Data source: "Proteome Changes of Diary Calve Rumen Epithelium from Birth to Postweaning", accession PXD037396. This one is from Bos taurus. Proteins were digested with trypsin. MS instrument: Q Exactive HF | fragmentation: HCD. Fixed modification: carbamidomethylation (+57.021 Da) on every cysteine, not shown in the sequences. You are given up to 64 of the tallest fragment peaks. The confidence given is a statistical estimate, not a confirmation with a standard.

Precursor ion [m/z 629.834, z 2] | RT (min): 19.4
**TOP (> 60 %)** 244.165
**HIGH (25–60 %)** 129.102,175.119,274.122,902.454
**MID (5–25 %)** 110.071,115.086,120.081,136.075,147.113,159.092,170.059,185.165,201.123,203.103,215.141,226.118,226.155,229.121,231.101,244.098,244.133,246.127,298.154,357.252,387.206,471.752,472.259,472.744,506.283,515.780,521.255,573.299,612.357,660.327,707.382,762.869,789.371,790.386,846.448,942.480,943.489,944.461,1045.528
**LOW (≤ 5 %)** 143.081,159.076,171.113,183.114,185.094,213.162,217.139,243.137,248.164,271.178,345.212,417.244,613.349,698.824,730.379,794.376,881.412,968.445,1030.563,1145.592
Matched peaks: {"y1 +R": 175.12, "y3 +IE": 417.24, "y5 +QD": 660.33, "y6 +E": 789.37, "y7 +L": 902.45, "y8 +K": 1030.56, "y8^2+": 515.78, "y9 +D": 1145.59, "y9^2+": 573.30, "b2 +ID": 229.12, "a2": 201.12}
Rank 1: IDKLEQDIER
Probability correct: 99%
Not ruled out: none found
Molecular formula: C53H91N15O20 | Monoisotopic mass: 1257.6565 Da | Share of listed intensity explained: 19% | Taxon: Bos taurus